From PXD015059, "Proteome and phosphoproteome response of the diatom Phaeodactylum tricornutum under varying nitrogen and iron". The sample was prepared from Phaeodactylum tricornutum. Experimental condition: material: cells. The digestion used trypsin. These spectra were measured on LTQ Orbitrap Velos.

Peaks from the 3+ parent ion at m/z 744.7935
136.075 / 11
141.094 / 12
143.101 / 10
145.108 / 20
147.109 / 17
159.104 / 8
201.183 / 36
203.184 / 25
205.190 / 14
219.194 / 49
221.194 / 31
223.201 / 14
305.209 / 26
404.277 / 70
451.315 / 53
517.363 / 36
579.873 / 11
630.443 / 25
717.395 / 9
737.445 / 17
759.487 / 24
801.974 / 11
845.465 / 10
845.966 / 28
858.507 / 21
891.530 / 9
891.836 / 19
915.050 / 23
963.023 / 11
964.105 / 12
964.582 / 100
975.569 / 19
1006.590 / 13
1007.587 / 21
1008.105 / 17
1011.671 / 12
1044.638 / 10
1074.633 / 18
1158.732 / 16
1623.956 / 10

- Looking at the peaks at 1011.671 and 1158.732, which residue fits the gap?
  gap=147.061; residue=phenylalanine (F); residue mass=147.068

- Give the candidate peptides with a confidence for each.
  (+304.21)-VLLESEVFGAK(+304.21)K(+304.21)
Estimated probability: 99%

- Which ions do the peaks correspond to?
  305.209,intact tag
404.277,b1
451.315,y1
517.363,b2
579.873,y5++
630.443,b3
737.445,y8++
759.487,b4
801.974,y9++
858.507,y10++
891.530,b11++
915.050,y11++
975.569,b6
1011.671,y4
1074.633,b7
1158.732,y5

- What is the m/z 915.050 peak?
  m/z 915.050 is labelled y11++, which refers to the last 11 residues (LLESEVFGAKK), charge 2+.

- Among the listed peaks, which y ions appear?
  y1, y4, y5, y8, y9, y10 and y11.

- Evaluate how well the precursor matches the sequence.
  The m/z calculates to 744.7959, so the error is -3.2 ppm.